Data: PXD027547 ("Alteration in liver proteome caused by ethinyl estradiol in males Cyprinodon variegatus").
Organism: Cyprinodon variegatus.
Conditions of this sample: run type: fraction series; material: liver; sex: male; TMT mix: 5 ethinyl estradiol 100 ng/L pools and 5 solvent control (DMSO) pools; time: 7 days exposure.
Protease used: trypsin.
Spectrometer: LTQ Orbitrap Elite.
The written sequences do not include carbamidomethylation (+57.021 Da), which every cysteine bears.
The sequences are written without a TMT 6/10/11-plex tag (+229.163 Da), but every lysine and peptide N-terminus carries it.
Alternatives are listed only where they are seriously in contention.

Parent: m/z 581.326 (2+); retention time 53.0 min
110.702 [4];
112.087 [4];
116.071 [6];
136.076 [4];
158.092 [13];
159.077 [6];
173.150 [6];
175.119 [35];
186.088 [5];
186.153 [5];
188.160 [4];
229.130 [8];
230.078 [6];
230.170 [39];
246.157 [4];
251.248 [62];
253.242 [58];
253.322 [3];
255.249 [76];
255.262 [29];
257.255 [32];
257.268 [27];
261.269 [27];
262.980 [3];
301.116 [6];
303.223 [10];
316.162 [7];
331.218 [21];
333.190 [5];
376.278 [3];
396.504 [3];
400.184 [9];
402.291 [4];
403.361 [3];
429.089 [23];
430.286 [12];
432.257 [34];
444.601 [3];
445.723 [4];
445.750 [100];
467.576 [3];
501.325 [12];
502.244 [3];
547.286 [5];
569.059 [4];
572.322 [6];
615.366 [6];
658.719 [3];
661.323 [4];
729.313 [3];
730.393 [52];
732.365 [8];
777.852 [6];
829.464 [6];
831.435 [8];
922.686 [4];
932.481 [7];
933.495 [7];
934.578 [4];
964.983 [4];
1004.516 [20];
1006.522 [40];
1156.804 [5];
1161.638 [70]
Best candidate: TVANDVSAR
Estimated probability: 99%
Next best: -
Modified residues: only the fixed ones
Formula: C45[13C]4H85N14[15N]O17
Monoisotopic mass: 1160.6352 Da
Bonds covered: 8 of 8
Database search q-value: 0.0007
Species: Cyprinodon variegatus
Termini: one end was not made by the enzyme
Order not fixed by the main ion series: none
Identified fragments:
| m/z | ion |
|---|---|
| 175.119 | y1 |
| 246.157 | y2 |
| 333.190 | y3 |
| 432.257 | y4 |
| 547.286 | y5 |
| 661.323 | y6 |
| 732.365 | y7 |
| 831.435 | y8 |
| 331.218 | b1 |
| 430.286 | b2 |
| 501.325 | b3 |
| 615.366 | b4 |
| 730.393 | b5 |
| 829.464 | b6 |
| 158.092 | y1-NH3 |
| 229.130 | y2-NH3 |
| 316.162 | y3-NH3 |
| 303.223 | a1 |
| 402.291 | a2 |
| 572.322 | precursor-H2O^2 |
| 1161.638 | precursor |
| 301.116 | internal-AND |
| 400.184 | internal-VAND |
| 112.087 | imm(R-NH3) |
| 230.170 | whole tag |